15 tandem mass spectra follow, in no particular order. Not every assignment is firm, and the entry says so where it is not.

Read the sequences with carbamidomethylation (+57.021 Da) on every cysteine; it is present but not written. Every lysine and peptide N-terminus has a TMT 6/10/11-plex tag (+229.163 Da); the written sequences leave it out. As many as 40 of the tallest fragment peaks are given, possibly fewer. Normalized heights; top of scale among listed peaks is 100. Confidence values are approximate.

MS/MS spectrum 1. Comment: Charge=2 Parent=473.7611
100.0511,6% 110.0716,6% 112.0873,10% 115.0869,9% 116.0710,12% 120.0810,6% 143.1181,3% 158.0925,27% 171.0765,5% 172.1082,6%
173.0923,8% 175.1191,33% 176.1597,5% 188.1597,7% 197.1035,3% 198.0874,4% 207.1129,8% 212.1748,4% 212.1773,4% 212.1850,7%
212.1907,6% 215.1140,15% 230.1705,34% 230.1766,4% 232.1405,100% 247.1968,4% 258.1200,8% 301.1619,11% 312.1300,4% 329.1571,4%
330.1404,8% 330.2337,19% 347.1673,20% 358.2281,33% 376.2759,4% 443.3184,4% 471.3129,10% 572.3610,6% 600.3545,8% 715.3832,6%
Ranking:
  AIGEDGR 0.55
Matched peaks:
  112.0873 immonium R-NH3
  158.0925 y(1)-NH3
  175.1191 y(1)
  215.1140 y(2)-NH3
  230.1705 intact tag
  232.1405 y(2)
  329.1571 y(3)-H2O
  330.1404 y(3)-NH3
  347.1673 y(3)
  443.3184 a(3)
  471.3129 b(3)
  572.3610 a(4)
  600.3545 b(4)
  715.3832 b(5)

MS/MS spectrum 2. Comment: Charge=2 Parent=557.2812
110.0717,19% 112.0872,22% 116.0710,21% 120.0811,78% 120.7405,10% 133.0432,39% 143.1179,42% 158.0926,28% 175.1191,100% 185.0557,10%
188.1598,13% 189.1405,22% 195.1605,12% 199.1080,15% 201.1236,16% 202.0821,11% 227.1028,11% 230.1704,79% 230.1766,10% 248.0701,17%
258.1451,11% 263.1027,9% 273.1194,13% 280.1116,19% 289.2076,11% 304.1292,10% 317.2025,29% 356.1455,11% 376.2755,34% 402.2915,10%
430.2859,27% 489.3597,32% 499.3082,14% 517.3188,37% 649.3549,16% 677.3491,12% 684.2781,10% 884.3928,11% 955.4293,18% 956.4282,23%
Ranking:
  SLSCFDR 0.70
Matched peaks:
  112.0872 immonium R-NH3
  120.0811 immonium F
  133.0432 immonium C(cam)
  158.0926 y(1)-NH3
  175.1191 y(1)
  230.1704 intact tag
  273.1194 y(2)-NH3
  289.2076 a(1)
  317.2025 b(1)
  402.2915 a(2)
  430.2859 b(2)
  499.3082 b(3)-H2O
  517.3188 b(3)
  649.3549 a(4)
  677.3491 b(4)
  684.2781 y(5)

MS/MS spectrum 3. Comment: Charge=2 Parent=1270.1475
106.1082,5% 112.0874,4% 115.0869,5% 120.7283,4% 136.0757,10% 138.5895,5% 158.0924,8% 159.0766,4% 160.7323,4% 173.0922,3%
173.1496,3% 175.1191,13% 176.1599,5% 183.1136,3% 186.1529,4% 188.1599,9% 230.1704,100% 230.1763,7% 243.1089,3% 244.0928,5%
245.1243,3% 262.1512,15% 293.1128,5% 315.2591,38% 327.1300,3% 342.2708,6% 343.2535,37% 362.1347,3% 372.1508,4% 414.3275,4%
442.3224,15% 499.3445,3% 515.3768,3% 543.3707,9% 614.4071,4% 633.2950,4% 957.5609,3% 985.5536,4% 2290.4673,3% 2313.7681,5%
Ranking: unidentified

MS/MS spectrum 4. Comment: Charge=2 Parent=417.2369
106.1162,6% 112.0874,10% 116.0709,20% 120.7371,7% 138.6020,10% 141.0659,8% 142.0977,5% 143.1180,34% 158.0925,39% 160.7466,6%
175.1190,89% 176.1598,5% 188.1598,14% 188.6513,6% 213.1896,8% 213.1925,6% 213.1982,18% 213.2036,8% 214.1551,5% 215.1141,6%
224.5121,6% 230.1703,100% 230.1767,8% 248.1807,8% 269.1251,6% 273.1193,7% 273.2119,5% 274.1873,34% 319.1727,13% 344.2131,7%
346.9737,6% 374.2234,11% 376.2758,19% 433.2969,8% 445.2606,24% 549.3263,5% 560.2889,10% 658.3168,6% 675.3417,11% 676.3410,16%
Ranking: not identified

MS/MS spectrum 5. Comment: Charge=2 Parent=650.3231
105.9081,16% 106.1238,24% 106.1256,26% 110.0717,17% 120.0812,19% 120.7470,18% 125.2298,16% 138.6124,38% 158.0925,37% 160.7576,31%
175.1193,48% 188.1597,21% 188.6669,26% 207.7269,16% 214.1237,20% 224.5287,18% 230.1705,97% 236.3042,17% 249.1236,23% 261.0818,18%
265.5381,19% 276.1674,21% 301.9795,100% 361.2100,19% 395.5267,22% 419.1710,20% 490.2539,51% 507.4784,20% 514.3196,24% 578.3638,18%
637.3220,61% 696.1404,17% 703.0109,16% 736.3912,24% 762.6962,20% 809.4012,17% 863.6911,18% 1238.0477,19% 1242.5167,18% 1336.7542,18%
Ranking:
  MEFVQCTR 0.85
Modifications: only the fixed ones; Precursor error: +0.2 ppm; Cleavages seen: 6 of 7; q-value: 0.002; From protein: ATP-dependent helicase brm (brm, P25439)
Matched peaks:
  120.0812 immonium F
  158.0925 y(1)-NH3
  175.1193 y(1)
  230.1705 intact tag
  276.1674 y(2)
  361.2100 b(1)
  419.1710 y(3)-NH3
  490.2539 b(2)
  637.3220 b(3)
  736.3912 b(4)

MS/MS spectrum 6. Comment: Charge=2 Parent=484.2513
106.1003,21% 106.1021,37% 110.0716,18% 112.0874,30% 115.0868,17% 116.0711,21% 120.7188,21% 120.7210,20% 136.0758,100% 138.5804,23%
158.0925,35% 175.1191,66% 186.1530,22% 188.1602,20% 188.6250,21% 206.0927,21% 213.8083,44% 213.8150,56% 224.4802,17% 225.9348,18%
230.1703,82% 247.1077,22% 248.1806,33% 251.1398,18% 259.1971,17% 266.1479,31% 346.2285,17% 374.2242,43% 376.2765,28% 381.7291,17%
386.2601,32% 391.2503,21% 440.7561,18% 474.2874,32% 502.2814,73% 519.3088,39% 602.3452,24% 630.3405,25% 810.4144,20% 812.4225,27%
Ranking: no confident match

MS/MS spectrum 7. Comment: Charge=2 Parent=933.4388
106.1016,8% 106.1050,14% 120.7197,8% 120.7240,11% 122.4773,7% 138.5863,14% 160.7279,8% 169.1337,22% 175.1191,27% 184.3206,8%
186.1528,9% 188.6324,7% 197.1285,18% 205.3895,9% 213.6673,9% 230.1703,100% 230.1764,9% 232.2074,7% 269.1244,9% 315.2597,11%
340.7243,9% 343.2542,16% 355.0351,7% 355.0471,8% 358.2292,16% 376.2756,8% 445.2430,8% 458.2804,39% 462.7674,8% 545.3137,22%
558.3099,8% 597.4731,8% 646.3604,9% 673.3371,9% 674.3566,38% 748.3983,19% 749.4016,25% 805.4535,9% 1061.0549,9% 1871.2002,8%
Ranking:
  QEADNSEDPVFTER 0.80
Matched peaks:
  175.1191 y(1)
  230.1703 intact tag
  358.2292 b(1)
  558.3099 b(3)
  673.3371 b(4)
  748.3983 y(6)

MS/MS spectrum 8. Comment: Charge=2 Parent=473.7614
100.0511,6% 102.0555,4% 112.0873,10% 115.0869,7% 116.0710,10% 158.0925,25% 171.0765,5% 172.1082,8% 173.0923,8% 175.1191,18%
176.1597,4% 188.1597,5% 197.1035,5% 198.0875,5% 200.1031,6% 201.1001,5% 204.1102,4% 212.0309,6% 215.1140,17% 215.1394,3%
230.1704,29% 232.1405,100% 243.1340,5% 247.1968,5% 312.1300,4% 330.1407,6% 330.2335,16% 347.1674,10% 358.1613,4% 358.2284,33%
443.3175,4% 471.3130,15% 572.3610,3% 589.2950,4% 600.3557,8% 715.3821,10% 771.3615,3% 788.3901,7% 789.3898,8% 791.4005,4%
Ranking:
  AIGEDGR 0.35
  AGIEDGR 0.05
The peaks leave doubt about the order of one residue pair.
Matched peaks, taking the likeliest candidate:
  102.0555 immonium E
  112.0873 immonium R-NH3
  158.0925 y(1)-NH3
  175.1191 y(1)
  215.1140 y(2)-NH3
  230.1704 intact tag
  232.1405 y(2)
  330.1407 y(3)-NH3
  347.1674 y(3)
  443.3175 a(3)
  471.3130 b(3)
  572.3610 a(4)
  600.3557 b(4)
  715.3821 b(5)

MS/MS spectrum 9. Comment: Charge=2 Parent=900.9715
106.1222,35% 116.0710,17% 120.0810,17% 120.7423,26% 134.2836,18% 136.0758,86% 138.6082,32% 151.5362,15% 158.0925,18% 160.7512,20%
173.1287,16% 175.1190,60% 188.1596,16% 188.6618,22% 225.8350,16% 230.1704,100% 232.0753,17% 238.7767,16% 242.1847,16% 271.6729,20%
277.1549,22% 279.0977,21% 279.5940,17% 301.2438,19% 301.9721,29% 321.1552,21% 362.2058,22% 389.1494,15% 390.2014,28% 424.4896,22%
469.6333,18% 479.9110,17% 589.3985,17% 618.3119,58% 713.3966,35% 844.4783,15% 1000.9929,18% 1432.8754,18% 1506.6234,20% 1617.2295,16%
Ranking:
  CLDILEDYLVYR 0.60
Matched peaks:
  136.0758 immonium Y
  158.0925 y(1)-NH3
  175.1190 y(1)
  230.1704 intact tag
  321.1552 y(2)-NH3
  362.2058 a(1)
  390.2014 b(1)
  618.3119 b(3)
  713.3966 y(5)
  844.4783 b(5)

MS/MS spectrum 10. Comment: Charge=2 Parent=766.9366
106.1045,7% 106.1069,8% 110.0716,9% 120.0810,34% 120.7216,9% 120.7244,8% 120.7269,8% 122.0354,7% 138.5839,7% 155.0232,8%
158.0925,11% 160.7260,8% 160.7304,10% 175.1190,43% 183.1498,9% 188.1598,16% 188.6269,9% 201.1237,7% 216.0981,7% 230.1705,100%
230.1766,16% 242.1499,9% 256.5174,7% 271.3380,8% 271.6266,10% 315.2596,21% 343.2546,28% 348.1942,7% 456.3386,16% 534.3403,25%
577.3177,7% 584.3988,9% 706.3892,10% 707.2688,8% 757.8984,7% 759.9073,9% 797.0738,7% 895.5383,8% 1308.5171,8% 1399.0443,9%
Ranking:
  LLQQDGDFLVR 0.85
Modifications: only the fixed ones; Precursor error: +1.6 ppm; Cleavages seen: 6 of 10; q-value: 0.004; From protein: RH57813p (Shc, Q6NPB1)
Matched peaks:
  120.0810 immonium F
  158.0925 y(1)-NH3
  175.1190 y(1)
  230.1705 intact tag
  315.2596 a(1)
  343.2546 b(1)
  456.3386 b(2)
  534.3403 y(4)
  584.3988 b(3)
  706.3892 y(6)

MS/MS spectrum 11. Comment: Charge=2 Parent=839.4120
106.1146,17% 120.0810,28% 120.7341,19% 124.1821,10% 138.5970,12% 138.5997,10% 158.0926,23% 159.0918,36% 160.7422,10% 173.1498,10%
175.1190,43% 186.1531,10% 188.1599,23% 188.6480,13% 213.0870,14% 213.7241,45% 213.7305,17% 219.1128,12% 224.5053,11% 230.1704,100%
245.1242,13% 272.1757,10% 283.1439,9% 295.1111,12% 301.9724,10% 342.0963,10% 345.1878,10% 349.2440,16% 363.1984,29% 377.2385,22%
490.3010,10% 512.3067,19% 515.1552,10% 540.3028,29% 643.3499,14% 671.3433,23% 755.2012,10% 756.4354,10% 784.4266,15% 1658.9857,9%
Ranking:
  FYMLWETDTSR 0.85
Modifications: only the fixed ones; Precursor error: +1.4 ppm; Cleavages seen: 6 of 10; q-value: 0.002; From protein: Ribosome biogenesis protein BOP1 homolog (CG5033, Q7K0Y1)
Matched peaks:
  120.0810 immonium F
  158.0926 y(1)-NH3
  159.0918 immonium W
  175.1190 y(1)
  230.1704 intact tag
  245.1242 y(2)-NH3
  295.1111 YM internal
  345.1878 y(3)-H2O
  349.2440 a(1)
  363.1984 y(3)
  377.2385 b(1)
  512.3067 a(2)
  540.3028 b(2)
  643.3499 a(3)
  671.3433 b(3)
  756.4354 a(4)
  784.4266 b(4)

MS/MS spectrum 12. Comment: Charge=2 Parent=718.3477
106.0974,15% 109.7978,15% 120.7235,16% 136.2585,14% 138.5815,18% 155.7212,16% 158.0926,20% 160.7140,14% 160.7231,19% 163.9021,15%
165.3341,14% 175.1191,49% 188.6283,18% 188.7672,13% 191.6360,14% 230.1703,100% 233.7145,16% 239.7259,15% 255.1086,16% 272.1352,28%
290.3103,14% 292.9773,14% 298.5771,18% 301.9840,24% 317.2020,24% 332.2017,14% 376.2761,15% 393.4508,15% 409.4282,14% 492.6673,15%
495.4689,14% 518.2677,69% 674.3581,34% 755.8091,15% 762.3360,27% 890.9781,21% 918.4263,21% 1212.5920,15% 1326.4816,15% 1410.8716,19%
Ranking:
  SIEDEDASANR 0.60
Matched peaks:
  158.0926 y(1)-NH3
  175.1191 y(1)
  230.1703 intact tag
  272.1352 y(2)-NH3
  317.2020 b(1)
  518.2677 y(5)
  674.3581 b(4)
  762.3360 y(7)
  918.4263 b(6)

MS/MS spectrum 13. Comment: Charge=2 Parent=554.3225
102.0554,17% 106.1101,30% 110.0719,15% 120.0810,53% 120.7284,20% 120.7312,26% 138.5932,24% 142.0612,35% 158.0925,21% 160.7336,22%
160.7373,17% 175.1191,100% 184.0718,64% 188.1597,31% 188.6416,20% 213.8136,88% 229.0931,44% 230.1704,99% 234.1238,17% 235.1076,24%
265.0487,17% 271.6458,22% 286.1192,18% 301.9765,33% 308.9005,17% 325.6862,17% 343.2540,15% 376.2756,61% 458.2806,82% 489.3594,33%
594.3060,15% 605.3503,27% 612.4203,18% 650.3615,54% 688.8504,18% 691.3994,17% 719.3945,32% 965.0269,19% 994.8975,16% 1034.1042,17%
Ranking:
  LDFNTIR 0.65
Matched peaks:
  120.0810 immonium F
  158.0925 y(1)-NH3
  175.1191 y(1)
  230.1704 intact tag
  325.6862 y(5)++
  343.2540 b(1)
  458.2806 b(2)
  605.3503 b(3)
  650.3615 y(5)
  691.3994 a(4)
  719.3945 b(4)

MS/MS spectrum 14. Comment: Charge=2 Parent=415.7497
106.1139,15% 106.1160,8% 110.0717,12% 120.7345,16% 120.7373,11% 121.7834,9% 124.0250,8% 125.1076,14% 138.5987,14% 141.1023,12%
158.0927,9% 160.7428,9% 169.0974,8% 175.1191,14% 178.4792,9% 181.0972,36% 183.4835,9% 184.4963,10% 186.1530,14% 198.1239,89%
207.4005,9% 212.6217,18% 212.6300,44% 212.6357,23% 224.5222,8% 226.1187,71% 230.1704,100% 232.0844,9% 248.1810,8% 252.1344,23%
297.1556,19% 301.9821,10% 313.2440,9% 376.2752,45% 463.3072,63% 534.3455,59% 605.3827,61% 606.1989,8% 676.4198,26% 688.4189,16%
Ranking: not identified

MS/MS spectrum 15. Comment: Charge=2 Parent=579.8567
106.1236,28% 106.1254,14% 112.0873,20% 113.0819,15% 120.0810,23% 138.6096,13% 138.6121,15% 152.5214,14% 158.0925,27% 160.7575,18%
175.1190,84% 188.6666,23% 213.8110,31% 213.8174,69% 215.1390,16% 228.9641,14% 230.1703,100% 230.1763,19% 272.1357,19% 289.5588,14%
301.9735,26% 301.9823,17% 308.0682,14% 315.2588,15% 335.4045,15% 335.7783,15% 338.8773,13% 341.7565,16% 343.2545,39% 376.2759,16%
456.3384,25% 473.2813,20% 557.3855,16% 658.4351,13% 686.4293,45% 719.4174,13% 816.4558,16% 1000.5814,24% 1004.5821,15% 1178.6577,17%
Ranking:
  IITELANR 0.75
Matched peaks:
  112.0873 immonium R-NH3
  158.0925 y(1)-NH3
  175.1190 y(1)
  230.1703 intact tag
  272.1357 y(2)-NH3
  315.2588 a(1)
  343.2545 b(1)
  456.3384 b(2)
  473.2813 y(4)
  557.3855 b(3)
  658.4351 a(4)
  686.4293 b(4)
  816.4558 y(7)

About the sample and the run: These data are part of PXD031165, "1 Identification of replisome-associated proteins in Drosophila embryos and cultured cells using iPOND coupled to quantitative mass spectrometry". Material from Drosophila melanogaster was analysed. Proteins were subjected to digestion with trypsin. The experiment used HCD for fragmentation.